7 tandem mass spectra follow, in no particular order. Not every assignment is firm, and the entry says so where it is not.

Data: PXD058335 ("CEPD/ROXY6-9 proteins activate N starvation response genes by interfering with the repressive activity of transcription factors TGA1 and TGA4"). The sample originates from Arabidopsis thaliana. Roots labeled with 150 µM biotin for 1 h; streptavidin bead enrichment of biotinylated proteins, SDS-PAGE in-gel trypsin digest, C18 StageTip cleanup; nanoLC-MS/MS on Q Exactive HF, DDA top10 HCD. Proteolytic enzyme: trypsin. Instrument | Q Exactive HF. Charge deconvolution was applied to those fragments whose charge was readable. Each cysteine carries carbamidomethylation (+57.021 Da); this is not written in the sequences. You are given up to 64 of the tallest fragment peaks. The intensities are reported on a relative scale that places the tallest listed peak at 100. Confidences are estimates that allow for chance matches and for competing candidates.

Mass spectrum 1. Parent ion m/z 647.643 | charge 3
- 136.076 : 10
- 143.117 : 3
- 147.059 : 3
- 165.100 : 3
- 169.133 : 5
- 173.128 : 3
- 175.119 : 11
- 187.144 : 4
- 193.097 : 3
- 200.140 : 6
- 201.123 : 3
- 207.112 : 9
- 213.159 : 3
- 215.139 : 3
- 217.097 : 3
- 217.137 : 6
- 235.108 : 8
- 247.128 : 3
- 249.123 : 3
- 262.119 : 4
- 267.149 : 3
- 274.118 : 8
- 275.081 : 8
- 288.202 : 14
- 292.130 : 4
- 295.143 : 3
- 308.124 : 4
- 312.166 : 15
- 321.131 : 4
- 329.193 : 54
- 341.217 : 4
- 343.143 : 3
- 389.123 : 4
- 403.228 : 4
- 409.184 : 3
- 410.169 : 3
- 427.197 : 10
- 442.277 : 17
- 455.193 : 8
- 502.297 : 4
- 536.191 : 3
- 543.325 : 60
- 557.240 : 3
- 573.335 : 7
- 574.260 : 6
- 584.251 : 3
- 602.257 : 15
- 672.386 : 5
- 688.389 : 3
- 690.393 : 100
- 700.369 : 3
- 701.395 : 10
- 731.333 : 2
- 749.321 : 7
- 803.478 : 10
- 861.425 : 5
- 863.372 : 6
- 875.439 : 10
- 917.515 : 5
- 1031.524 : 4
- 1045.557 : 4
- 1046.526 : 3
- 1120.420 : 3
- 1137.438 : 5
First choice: FSGYFFNCNIFTIPGR via the M+1 peak
Certainty: 99%
Not ruled out: none
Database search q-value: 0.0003
Stretches of unproven order: F1-S2, F6-N7, P14-G15
Annotated peaks: 175.119 = y1, 329.193 = y3, 165.100 = y3^2, 442.277 = y4, 543.325 = y5, 690.393 = y6, 803.478 = y7, 917.515 = y8, 235.108 = b2, 292.130 = b3, 455.193 = b4, 602.257 = b5, 863.372 = b7, 1137.438 = b9, 312.166 = y3-NH3, 672.386 = y6-H2O, 217.097 = b2-H2O, 274.118 = b3-H2O, 584.251 = b5-H2O, 1120.420 = b9-NH3, 207.112 = a2, 427.197 = a4, 187.144 = internal TI-CO, 215.139 = internal TI, 249.123 = internal FT, 262.119 = internal FN, 267.149 = internal FF-CO, 275.081 = internal NC, 295.143 = internal FF, 308.124 = internal SGY, 389.123 = internal NCN, 409.184 = internal FFN, 536.191 = internal FNCN, 136.076 = imm(Y)

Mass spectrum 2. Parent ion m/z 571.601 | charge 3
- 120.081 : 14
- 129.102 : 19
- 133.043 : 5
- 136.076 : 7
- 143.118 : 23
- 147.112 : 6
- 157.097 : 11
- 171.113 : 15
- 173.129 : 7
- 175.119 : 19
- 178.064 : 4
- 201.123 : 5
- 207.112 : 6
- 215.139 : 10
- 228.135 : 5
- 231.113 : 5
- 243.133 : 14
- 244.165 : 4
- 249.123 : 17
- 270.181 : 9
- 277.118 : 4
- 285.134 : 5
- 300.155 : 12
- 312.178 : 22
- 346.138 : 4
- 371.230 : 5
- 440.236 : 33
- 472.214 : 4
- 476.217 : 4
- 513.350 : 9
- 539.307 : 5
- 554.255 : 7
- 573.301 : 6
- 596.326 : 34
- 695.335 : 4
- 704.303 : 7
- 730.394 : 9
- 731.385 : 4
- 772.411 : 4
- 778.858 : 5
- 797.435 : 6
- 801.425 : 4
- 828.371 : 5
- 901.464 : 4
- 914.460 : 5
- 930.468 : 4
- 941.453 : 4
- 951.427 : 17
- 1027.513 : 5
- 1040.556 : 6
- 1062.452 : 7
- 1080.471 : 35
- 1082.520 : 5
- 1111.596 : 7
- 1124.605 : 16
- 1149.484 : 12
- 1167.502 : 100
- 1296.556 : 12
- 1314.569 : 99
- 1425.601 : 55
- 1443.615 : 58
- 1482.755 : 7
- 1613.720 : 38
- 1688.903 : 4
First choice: VGIEFSED[Dehydrated]EEGVQHR
Certainty: 70%
Not ruled out: VGIEFSEDE[Dehydrated]EGVQHR (10%); VGIEFSEDEE[Dehydrated]GVQHR (10%)
Annotated peaks, taking the likeliest candidate: 175.119 = y1, 312.178 = y2, 440.236 = y3, 539.307 = y4, 596.326 = y5, 951.427 = y8, 476.217 = y8^2, 1080.471 = y9, 1167.502 = y10, 1314.569 = y11, 1443.615 = y12, 778.858 = y13^2, 1613.720 = y14, 157.097 = b2, 270.181 = b3, 1062.452 = y9-H2O, 1149.484 = y10-H2O, 1296.556 = y11-H2O, 1425.601 = y12-H2O, 129.102 = a2, 143.118 = internal GI-CO, 171.113 = internal GI, 215.139 = internal IE-CO, 228.135 = internal VQ, 243.133 = internal IE, 249.123 = internal EF-CO, 277.118 = internal EF, 300.155 = internal GIE, 120.081 = imm(F)

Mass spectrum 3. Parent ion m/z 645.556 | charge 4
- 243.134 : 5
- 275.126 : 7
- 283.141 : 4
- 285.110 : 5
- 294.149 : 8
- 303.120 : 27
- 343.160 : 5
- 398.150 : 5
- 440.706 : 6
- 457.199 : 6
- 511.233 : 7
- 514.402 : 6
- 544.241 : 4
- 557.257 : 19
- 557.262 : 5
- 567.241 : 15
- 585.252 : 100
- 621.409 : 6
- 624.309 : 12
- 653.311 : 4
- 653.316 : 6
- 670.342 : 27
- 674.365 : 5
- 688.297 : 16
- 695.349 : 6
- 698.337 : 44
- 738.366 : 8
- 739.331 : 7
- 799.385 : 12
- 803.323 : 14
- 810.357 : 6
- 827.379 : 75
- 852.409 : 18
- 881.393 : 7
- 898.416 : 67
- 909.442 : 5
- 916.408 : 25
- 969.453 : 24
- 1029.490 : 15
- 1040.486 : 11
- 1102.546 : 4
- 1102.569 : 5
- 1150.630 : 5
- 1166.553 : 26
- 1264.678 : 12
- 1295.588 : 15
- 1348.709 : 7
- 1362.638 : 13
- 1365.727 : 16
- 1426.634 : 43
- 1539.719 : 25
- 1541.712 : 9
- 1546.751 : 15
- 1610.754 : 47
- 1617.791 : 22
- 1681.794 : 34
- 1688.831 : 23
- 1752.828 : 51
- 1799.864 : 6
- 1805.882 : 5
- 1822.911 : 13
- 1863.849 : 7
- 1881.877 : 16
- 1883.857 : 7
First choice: [Formyl]-HHPGQIEAAAIMEHILDGSSYM[Oxidation]K
Certainty: 90%
Not ruled out: none
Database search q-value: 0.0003
Stretches of unproven order: H1-H2, P3-G4, G18-S19, S20-Y21, M22-K23
Annotated peaks: 294.149 = y2, 544.241 = y4, 688.297 = y6, 803.323 = y7, 916.408 = y8, 1029.490 = y9, 1166.553 = y10, 1295.588 = y11, 1426.634 = y12, 1539.719 = y13, 1610.754 = y14, 1681.794 = y15, 1752.828 = y16, 1881.877 = y17, 303.120 = b2, 457.199 = b4, 585.252 = b5, 698.337 = b6, 827.379 = b7, 898.416 = b8, 969.453 = b9, 1040.486 = b10, 852.409 = y8-CH4SO, 1102.546 = y10-CH4SO, 1362.638 = y12-CH4SO, 1546.751 = y14-CH4SO, 1617.791 = y15-CH4SO, 1688.831 = y16-CH4SO, 1863.849 = y17-H2O, 285.110 = b2-H2O, 567.241 = b5-H2O, 810.357 = b7-NH3, 881.393 = b8-NH3, 440.706 = b8-H2O^2, 275.126 = a2, 557.257 = a5, 670.342 = a6, 799.385 = a7, 243.134 = internal IE, 283.141 = internal PGQ, 343.160 = internal EAAA, 398.150 = internal MEH, 511.233 = internal IMEH

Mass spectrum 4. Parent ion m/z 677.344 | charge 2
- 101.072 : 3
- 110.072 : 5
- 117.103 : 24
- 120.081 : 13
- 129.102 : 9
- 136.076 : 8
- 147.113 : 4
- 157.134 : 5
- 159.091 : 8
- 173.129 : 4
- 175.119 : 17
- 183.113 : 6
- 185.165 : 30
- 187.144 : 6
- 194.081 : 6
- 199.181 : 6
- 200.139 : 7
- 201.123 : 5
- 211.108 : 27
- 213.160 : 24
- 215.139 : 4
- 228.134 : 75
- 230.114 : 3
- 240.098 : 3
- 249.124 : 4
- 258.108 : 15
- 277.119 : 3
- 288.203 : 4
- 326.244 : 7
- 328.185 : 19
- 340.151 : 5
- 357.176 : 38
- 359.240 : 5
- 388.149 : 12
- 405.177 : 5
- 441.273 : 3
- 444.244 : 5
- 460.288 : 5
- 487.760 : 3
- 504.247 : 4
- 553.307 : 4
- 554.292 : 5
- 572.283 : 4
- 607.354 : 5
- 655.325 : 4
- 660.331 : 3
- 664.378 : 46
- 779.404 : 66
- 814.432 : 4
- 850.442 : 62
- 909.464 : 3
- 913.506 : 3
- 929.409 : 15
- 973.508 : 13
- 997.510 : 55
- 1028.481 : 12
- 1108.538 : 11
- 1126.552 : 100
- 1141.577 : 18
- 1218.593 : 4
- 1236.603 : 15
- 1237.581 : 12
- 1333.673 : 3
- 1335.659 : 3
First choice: VQEFAN[Deamidated]GFTAIR
Certainty: 99%
Not ruled out: none
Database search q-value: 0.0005
Stretches of unproven order: V1-Q2
Annotated peaks: 175.119 = y1, 288.203 = y2, 359.240 = y3, 460.288 = y4, 607.354 = y5, 664.378 = y6, 779.404 = y7, 850.442 = y8, 997.510 = y9, 1126.552 = y10, 228.134 = b2, 357.176 = b3, 504.247 = b4, 1108.538 = y10-H2O, 1236.603 = y11-H2O, 1237.581 = y11-NH3, 211.108 = b2-NH3, 340.151 = b3-NH3, 200.139 = a2, 230.114 = internal QE-CO, 240.098 = internal QE-H2O, 249.124 = internal FT, 258.108 = internal QE, 277.119 = internal EF, 405.177 = internal QEF, 101.072 = imm(Q), 120.081 = imm(F)

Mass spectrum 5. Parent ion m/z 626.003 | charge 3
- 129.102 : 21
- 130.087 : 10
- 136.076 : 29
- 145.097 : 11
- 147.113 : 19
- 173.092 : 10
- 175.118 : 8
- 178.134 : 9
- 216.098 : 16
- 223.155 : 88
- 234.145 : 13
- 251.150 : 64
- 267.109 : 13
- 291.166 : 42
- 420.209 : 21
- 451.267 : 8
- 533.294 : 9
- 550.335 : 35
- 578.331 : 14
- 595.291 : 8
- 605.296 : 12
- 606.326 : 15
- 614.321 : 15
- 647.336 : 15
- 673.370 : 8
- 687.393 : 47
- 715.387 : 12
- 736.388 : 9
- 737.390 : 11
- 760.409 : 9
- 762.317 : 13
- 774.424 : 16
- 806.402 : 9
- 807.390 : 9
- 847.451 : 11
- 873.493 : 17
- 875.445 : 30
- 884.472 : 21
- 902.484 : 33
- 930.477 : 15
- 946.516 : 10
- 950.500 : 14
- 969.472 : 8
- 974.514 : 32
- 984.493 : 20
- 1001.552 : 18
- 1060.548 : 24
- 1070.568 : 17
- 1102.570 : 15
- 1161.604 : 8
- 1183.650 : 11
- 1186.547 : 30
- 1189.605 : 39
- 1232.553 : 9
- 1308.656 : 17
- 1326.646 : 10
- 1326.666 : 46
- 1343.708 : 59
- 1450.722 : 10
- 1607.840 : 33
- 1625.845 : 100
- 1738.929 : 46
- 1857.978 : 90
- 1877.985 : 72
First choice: HISLVHSQVS[Formyl]LNIEGSK
Certainty: 90%
Not ruled out: none
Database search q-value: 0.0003
Stretches of unproven order: S3-L4, S10-L11
Annotated peaks: 147.113 = y1, 234.145 = y2, 291.166 = y3, 420.209 = y4, 533.294 = y5, 647.336 = y6, 875.445 = y8, 974.514 = y9, 1102.570 = y10, 1189.605 = y11, 1326.666 = y12, 1625.845 = y15, 1738.929 = y16, 251.150 = b2, 451.267 = b4, 550.335 = b5, 687.393 = b6, 774.424 = b7, 902.484 = b8, 1001.552 = b9, 1343.708 = b12, 129.102 = y1-H2O, 130.087 = y1-NH3, 1308.656 = y12-H2O, 1607.840 = y15-H2O, 884.472 = b8-H2O, 606.326 = b11-H2O^2, 223.155 = a2, 216.098 = internal SQ

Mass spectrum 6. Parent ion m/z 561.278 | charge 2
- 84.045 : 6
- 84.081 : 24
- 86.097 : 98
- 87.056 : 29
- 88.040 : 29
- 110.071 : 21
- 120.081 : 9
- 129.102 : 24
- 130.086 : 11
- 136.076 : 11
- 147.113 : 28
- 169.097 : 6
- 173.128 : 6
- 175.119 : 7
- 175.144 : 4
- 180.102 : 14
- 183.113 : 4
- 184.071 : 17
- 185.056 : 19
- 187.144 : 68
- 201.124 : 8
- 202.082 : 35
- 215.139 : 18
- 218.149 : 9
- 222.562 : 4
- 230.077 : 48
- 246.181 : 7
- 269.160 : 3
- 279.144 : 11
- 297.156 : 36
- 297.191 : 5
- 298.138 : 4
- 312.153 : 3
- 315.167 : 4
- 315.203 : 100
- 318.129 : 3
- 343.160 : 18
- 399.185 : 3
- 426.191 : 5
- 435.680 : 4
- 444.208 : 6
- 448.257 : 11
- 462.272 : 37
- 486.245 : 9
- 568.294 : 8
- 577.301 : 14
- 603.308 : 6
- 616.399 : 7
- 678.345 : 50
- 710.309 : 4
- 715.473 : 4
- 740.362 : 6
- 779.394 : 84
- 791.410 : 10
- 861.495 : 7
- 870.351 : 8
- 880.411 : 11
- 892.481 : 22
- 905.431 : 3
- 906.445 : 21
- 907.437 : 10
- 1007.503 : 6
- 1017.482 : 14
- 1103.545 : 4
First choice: NS[Formyl]LTTDFPAK
Certainty: 60%
Not ruled out: [Formyl]-NSLTTDFPAK (25%)
Annotated peaks, taking the likeliest candidate: 147.113 = y1, 218.149 = y2, 315.203 = y3, 462.272 = y4, 577.301 = y5, 678.345 = y6, 779.394 = y7, 892.481 = y8, 1007.503 = y9, 230.077 = b2, 343.160 = b3, 444.208 = b4, 129.102 = y1-H2O, 130.086 = y1-NH3, 201.124 = y2-NH3, 297.191 = y3-H2O, 87.056 = a1, 202.082 = a2, 315.167 = a3, 169.097 = internal PA, 187.144 = internal LT-CO, 215.139 = internal LT, 318.129 = internal TTD, 84.081 = imm(K-NH3), 86.097 = imm(L/I), 88.040 = imm(D), 120.081 = imm(F)

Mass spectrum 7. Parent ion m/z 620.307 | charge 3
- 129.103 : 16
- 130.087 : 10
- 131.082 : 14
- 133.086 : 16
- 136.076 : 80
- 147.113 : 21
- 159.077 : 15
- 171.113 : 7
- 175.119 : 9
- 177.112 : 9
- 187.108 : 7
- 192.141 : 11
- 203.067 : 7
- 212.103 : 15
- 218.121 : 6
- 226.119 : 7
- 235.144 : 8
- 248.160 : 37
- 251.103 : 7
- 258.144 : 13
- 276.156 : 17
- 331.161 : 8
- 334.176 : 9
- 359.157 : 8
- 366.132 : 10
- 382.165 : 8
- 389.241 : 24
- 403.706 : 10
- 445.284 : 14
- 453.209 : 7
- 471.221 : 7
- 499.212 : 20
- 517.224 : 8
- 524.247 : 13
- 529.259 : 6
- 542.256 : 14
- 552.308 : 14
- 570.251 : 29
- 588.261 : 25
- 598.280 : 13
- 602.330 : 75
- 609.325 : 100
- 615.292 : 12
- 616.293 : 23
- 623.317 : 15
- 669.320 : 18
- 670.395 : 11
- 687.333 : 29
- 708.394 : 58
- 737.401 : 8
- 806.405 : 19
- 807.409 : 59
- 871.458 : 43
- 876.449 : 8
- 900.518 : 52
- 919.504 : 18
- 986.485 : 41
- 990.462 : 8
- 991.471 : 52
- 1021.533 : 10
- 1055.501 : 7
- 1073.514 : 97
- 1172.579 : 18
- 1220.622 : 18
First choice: AST[Dehydrated]TSSAVVSDYVGYLEK
Certainty: 30%
Not ruled out: ASTT[Dehydrated]SSAVVSDYVGYLEK (30%); ASTTS[Dehydrated]SAVVSDYVGYLEK (15%); ASTTSS[Dehydrated]AVVSDYVGYLEK (15%)
Annotated peaks, taking the likeliest candidate: 147.113 = y1, 276.156 = y2, 389.241 = y3, 552.308 = y4, 609.325 = y5, 708.394 = y6, 871.458 = y7, 986.485 = y8, 1073.514 = y9, 1172.579 = y10, 159.077 = b2, 517.224 = b6, 588.261 = b7, 687.333 = b8, 129.103 = y1-H2O, 130.087 = y1-NH3, 258.144 = y2-H2O, 1055.501 = y9-H2O, 499.212 = b6-H2O, 570.251 = b7-H2O, 669.320 = b8-H2O, 131.082 = a2, 171.113 = internal AV, 187.108 = internal VS, 203.067 = internal SD, 334.176 = internal GYL, 359.157 = internal ST[Dehydrated]TS, 366.132 = internal SDY, 136.076 = imm(Y)